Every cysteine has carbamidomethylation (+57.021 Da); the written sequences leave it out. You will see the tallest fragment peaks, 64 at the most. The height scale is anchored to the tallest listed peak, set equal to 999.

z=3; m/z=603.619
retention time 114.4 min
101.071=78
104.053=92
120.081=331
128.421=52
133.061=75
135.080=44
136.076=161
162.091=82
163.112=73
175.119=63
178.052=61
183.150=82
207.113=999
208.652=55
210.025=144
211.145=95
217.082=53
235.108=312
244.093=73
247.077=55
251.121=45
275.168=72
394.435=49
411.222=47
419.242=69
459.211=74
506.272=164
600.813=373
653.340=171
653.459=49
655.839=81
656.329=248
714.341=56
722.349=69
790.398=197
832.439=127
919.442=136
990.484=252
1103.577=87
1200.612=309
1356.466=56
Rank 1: SFMDQPLAEHFSPFR (0.99)
Formula: C83H117N21O23S | Calculated monoisotopic mass: 1807.8352 Da | Cleavages seen: 11 of 14 | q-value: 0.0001 | Source protein: S-phase kinase-associated protein 2 (SKP2, Q13309) | Organism: Homo sapiens
Peak annotations:
101.071=78 <imm. Q>
104.053=92 <imm. M>
120.081=331 <imm. F>
128.421=52 <unknown>
133.061=75 <unknown>
135.080=44 <unknown>
136.076=161 <unknown>
162.091=82 <unknown>
163.112=73 <unknown>
175.119=63 <y1>
178.052=61 <unknown>
183.150=82 <int PL-28>
207.113=999 <a2>
208.652=55 <unknown>
210.025=144 <unknown>
211.145=95 <int PL>
217.082=53 <unknown>
235.108=312 <b2>
244.093=73 <int DQ>
247.077=55 <int MD>
251.121=45 <unknown>
275.168=72 <unknown>
394.435=49 <unknown>
411.222=47 <int PLAE>
419.242=69 <y3>
459.211=74 <unknown>
506.272=164 <y4>
600.813=373 <y10(2+)>
653.340=171 <y5>
653.459=49 <unknown>
655.839=81 <y11-18(2+)>
656.329=248 <y11-17(2+)>
714.341=56 <unknown>
722.349=69 <y12(2+)>
790.398=197 <y6>
832.439=127 <unknown>
919.442=136 <y7>
990.484=252 <y8>
1103.577=87 <y9>
1200.612=309 <y10>
1356.466=56 <unknown>

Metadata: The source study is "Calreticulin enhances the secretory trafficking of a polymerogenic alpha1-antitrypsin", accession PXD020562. Taxonomy: Homo sapiens. The protein sample was treated with trypsin for digestion. The fragments were produced by HCD.